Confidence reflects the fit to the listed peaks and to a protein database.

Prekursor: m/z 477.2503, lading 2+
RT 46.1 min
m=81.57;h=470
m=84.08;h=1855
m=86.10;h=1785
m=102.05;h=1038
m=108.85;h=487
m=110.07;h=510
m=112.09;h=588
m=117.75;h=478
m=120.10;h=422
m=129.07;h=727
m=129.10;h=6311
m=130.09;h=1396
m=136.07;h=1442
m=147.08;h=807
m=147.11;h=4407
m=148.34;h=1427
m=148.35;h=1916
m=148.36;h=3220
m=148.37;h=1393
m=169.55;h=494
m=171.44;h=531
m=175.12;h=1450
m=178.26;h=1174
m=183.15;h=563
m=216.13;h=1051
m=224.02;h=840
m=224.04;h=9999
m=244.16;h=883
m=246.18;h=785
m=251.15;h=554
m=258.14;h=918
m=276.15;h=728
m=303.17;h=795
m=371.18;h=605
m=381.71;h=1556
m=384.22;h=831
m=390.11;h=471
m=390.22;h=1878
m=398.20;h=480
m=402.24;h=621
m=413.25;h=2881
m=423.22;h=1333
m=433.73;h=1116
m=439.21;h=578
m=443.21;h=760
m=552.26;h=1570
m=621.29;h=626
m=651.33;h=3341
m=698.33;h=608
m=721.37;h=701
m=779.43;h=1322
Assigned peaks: y1 +K (147.11), y2 +E (276.15), y3 +F (423.22), y4 +E (552.26), y5 +V (651.33), y6 +K (779.43), y6^2 (390.22), y7^2 +S (433.73), b3 +SSK (303.17), y1-H2O (129.10), y1-NH3 (130.09), y2-H2O (258.14), y6-NH3^2 (381.71), b4-H2O (384.22), a2 (147.08), imm. K-NH3 (84.08), imm. E (102.05)
Likeliest peptide: SSKVEFEK
Reliability: 99%
Modified residues: none
Theoretical neutral mass: 952.4866 Da
Precursor error: -0.5 ppm
Bond coverage: 7 of 7
Residues the ladder does not order: none

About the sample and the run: Sample details: organism: Saccharomyces cerevisiae. The protease here was trypsin. Tandem mass spectra were obtained by HCD.